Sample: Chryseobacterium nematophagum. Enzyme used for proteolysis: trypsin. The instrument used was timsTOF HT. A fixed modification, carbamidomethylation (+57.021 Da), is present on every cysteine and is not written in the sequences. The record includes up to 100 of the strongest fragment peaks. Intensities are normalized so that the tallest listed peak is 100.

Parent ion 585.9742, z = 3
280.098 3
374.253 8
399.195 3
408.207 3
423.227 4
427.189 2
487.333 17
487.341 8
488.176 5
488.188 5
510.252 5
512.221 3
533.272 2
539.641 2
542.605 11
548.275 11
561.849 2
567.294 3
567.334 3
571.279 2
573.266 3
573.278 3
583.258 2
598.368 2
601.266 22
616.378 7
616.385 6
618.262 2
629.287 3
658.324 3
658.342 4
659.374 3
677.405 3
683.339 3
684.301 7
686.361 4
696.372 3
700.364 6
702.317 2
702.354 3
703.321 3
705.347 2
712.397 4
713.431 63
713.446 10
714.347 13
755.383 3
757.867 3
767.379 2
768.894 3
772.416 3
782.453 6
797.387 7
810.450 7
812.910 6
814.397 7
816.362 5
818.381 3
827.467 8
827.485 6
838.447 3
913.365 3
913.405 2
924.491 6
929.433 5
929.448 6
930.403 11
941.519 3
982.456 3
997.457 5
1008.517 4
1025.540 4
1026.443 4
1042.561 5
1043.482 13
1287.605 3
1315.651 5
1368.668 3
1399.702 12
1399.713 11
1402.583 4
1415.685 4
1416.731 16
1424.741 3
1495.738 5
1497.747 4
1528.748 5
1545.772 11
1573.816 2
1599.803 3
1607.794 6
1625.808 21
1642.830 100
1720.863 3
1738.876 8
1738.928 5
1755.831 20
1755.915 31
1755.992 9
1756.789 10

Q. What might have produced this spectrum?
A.
  IPETCITNNPEIARK	0.99

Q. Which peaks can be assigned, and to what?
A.
1642.830 → y14
713.431 → y6
1755.915 → p
601.266 → b5
1625.808 → y14-NH3
487.333 → y4
1416.731 → y12
1043.482 → b9
714.347 → b6
1399.702 → y12-NH3
1545.772 → y13
548.275 → y14+++
374.253 → y3
827.467 → y7
797.387 → b7-H2O
616.378 → y5
810.450 → y7-NH3
812.910 → y14-H2O++
700.364 → y12-NH3++
924.491 → y8-NH3
1528.748 → y13-NH3
929.433 → b8
1042.561 → y9
658.342 → y11++
1026.443 → b9-NH3
423.227 → b4-H2O
1025.540 → y9-NH3
941.519 → y8
598.368 → y5-H2O
583.258 → b5-H2O
702.317 → internal-PETCIT